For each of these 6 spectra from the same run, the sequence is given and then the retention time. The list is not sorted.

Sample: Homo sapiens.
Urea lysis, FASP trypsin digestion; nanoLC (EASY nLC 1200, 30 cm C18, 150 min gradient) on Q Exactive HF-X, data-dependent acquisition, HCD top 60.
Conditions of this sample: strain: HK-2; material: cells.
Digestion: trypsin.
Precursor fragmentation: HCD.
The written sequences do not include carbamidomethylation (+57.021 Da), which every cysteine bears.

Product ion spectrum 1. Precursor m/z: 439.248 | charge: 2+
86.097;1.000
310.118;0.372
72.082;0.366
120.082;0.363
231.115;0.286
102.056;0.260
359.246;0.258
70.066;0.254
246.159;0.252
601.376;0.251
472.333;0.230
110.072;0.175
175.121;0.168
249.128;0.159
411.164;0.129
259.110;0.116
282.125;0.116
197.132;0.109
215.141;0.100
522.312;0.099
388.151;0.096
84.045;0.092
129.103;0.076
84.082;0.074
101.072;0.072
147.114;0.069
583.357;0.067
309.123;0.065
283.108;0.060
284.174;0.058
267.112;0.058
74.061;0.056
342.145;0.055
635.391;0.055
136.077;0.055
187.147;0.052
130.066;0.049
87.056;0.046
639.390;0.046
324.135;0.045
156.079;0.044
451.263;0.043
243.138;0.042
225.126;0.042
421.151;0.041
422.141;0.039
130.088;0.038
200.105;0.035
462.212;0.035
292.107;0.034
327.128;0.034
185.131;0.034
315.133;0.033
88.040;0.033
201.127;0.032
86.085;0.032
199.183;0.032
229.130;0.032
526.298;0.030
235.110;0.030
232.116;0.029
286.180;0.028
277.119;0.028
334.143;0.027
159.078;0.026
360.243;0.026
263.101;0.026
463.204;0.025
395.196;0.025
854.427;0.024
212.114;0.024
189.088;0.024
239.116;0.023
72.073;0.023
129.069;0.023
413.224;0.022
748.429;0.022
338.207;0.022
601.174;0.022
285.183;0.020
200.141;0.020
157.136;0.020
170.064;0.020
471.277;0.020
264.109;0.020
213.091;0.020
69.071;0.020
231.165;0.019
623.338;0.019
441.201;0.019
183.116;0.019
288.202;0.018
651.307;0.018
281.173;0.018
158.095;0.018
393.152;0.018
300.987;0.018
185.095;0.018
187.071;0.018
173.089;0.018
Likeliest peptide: EFELLAR
Estimated confidence: confident, 99%
What each peak is: 84.045 = immonium E-H2O; 86.097 = immonium L/I; 102.056 = a1; 120.082 = immonium F; 157.136 = int. LA-CO; 158.095 = y1-NH3; 175.121 = y1; 185.131 = int. LA; 215.141 = int. EL-CO; 225.126 = int. EL-H2O; 229.130 = y2-NH3; 243.138 = int. EL; 246.159 = y2; 249.128 = a2; 259.110 = b2-H2O; 277.119 = b2; 359.246 = y3; 388.151 = b3-H2O; 472.333 = y4; 583.357 = y5-H2O; 601.376 = y5
Retention time: 46.9 min

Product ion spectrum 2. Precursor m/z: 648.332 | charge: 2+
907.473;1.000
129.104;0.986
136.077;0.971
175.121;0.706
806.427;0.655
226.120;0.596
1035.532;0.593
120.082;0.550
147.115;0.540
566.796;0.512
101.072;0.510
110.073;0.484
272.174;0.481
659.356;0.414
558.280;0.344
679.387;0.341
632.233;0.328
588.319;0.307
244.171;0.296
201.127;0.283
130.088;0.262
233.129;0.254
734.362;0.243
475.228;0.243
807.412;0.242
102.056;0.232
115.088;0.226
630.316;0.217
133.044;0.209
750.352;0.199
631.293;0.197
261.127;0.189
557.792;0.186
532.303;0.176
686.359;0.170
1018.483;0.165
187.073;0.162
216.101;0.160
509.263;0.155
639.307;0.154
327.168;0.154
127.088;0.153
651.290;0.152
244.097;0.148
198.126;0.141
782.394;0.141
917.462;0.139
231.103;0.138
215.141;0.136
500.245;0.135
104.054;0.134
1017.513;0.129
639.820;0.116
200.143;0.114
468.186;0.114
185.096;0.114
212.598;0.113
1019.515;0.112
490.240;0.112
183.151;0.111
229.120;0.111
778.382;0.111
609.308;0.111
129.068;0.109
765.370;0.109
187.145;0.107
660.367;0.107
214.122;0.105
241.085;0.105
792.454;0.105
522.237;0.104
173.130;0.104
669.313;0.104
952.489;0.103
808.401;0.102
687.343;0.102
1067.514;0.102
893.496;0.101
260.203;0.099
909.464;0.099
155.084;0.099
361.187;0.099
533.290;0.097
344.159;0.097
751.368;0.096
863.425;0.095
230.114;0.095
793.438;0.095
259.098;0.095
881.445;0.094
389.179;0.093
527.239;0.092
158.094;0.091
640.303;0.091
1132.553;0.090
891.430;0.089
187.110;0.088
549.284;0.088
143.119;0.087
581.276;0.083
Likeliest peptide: YPQTFALNADR
Estimated confidence: confident, 99%
What each peak is: 101.072 = immonium Q; 120.082 = immonium F; 136.077 = immonium Y; 158.094 = y1-NH3; 175.121 = y1; 233.129 = a2; 261.127 = b2; 327.168 = int. PQT; 344.159 = y3-NH3; 361.187 = y3; 389.179 = b3; 475.228 = y4; 490.240 = b4; 509.263 = y9-H2O^2; 557.792 = y10-H2O^2; 558.280 = y10-NH3^2; 566.796 = y10^2; 588.319 = y5; 639.820 = parent-NH3^2; 659.356 = y6; 806.427 = y7; 907.473 = y8; 917.462 = b8-H2O; 1017.513 = y9-H2O; 1035.532 = y9
Retention time: 32.7 min

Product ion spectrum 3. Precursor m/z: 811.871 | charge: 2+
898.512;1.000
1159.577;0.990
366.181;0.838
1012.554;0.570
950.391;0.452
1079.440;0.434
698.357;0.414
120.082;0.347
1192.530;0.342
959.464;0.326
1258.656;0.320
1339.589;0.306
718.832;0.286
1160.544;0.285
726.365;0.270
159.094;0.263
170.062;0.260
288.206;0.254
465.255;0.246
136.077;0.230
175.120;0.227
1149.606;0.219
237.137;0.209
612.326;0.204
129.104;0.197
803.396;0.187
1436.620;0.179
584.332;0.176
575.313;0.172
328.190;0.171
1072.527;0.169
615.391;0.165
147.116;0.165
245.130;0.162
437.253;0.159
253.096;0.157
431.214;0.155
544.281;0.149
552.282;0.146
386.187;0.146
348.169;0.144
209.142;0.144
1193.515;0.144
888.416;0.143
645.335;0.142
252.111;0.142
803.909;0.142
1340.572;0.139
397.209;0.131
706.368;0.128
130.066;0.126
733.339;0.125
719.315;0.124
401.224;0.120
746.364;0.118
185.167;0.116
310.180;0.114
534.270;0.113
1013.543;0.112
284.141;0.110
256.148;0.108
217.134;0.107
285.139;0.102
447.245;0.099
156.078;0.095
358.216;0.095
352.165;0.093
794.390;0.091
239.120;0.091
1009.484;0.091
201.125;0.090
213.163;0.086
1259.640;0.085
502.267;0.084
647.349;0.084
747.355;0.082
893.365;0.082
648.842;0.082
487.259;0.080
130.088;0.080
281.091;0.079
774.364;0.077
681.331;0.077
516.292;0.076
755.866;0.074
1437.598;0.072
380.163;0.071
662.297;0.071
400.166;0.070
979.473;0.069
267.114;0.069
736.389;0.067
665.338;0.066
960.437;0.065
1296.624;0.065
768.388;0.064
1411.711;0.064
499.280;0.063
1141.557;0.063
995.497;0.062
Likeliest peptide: WPFLEGCACTPER
Estimated confidence: confident, 99%
What each peak is: 120.082 = immonium F; 159.094 = immonium W; 175.120 = y1; 256.148 = a2; 284.141 = b2; 358.216 = int. PFL; 401.224 = y3; 431.214 = b3; 487.259 = int. PFLE; 502.267 = y4; 544.281 = int. PFLEG; 662.297 = y5; 718.832 = y12^2; 733.339 = y6; 893.365 = y7; 950.391 = y8; 1079.440 = y9; 1192.530 = y10; 1339.589 = y11; 1436.620 = y12
Retention time: 67.0 min

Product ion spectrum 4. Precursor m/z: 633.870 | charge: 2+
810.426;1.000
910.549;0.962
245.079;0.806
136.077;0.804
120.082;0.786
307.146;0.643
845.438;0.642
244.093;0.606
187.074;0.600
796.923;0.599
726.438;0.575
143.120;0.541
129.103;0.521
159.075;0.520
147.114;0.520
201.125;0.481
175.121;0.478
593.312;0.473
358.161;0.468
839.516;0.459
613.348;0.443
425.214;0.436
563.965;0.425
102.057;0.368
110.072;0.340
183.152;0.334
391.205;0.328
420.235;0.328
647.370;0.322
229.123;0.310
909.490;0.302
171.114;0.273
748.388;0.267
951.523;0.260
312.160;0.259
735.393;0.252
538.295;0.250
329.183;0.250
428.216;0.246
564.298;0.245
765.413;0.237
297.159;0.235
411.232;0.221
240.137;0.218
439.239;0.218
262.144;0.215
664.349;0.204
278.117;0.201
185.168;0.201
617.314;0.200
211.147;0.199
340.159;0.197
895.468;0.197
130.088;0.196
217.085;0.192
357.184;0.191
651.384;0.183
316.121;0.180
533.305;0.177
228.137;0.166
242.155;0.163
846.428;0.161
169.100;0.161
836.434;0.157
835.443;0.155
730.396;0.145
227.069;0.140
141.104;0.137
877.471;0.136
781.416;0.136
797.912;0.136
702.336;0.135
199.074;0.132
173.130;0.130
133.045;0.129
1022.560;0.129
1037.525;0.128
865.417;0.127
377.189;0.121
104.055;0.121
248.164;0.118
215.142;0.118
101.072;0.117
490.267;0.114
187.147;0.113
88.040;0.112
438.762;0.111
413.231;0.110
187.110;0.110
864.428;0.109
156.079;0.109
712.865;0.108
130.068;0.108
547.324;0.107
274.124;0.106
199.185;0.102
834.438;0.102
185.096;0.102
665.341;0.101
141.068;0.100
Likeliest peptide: DAGIALLSITHR
Estimated confidence: confident, 99%
What each peak is: 88.040 = a1; 110.072 = immonium H; 159.075 = a2; 175.121 = y1; 187.074 = b2; 244.093 = b3; 329.183 = a4; 357.184 = b4; 413.231 = y3; 428.216 = b5; 613.348 = y5; 726.438 = y6; 839.516 = y7; 910.549 = y8
Retention time: 66.0 min

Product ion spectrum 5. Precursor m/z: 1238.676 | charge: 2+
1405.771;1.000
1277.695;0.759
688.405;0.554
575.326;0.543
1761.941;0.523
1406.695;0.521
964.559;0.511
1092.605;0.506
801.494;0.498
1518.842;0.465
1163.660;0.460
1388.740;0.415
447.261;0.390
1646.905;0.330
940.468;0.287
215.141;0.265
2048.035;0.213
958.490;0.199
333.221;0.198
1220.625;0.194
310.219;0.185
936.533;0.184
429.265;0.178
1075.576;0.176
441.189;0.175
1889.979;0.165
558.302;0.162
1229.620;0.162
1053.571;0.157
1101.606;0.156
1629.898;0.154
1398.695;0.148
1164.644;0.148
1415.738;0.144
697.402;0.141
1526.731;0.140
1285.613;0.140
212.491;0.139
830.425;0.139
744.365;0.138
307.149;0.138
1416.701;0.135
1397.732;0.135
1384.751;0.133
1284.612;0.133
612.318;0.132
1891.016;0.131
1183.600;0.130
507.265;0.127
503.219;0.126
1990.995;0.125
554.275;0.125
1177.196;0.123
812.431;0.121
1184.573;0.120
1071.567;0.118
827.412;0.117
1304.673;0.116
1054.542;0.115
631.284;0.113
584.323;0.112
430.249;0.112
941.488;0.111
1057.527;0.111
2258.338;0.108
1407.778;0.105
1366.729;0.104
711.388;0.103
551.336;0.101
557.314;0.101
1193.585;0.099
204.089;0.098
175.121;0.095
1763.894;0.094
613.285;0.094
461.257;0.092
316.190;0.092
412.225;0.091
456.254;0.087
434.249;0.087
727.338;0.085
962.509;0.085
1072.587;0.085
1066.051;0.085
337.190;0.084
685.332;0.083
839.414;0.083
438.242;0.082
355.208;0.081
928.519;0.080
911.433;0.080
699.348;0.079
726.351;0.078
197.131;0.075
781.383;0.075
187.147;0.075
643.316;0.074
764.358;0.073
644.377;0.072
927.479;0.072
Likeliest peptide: ITITGTQDQIQNAQYLLQNSVK
Estimated confidence: confident, 99%
What each peak is: 187.147 = a2; 197.131 = b2-H2O; 215.141 = b2; 310.219 = b3-H2O; 316.190 = y3-NH3; 333.221 = y3; 429.265 = b4; 447.261 = y4; 557.314 = y5-H2O; 558.302 = y5-NH3; 575.326 = y5; 688.405 = y6; 697.402 = b7-H2O; 801.494 = y7; 812.431 = b8-H2O; 830.425 = b8; 940.468 = b9-H2O; 958.490 = b9; 964.559 = y8; 1053.571 = b10-H2O; 1054.542 = b10-NH3; 1066.051 = y19-H2O^2; 1071.567 = b10; 1075.576 = y9-NH3; 1092.605 = y9; 1163.660 = y10; 1277.695 = y11; 1366.729 = b13-H2O; 1388.740 = y12-NH3; 1405.771 = y12; 1518.842 = y13; 1629.898 = y14-NH3; 1646.905 = y14; 1761.941 = y15; 1889.979 = y16; 1990.995 = y17; 2048.035 = y18
Retention time: 96.3 min

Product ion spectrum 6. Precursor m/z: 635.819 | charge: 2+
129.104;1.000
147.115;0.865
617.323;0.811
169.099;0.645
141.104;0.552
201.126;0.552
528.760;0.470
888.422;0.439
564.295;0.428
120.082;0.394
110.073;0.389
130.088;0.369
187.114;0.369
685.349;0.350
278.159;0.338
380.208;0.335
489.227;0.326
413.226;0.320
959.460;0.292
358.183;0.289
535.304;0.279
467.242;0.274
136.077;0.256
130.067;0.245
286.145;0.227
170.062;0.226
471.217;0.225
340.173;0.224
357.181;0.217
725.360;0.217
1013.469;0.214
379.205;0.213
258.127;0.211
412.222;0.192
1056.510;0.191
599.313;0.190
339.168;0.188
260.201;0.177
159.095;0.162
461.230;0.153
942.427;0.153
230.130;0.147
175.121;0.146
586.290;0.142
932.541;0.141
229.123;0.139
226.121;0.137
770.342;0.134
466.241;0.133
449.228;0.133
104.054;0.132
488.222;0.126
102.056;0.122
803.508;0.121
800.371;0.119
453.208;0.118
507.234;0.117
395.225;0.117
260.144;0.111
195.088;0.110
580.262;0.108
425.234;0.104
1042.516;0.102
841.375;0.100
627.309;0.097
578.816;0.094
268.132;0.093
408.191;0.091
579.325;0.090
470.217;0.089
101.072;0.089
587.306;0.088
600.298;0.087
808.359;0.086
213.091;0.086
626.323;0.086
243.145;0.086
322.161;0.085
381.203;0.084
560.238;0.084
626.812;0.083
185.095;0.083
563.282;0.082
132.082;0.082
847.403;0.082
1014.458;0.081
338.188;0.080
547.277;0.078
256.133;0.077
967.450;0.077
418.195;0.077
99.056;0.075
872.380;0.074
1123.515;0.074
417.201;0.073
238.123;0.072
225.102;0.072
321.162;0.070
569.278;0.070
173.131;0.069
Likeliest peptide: DINKDPYFMK
Estimated confidence: confident, 98%
What each peak is: 104.054 = immonium M; 120.082 = immonium F; 129.104 = y1-H2O; 130.088 = y1-NH3; 136.077 = immonium Y; 147.115 = y1; 201.126 = a2; 229.123 = b2; 278.159 = y2; 425.234 = y3; 586.290 = b5; 626.812 = parent-H2O^2; 627.309 = parent-NH3^2; 685.349 = y5; 800.371 = y6; 1042.516 = y8
Retention time: 24.7 min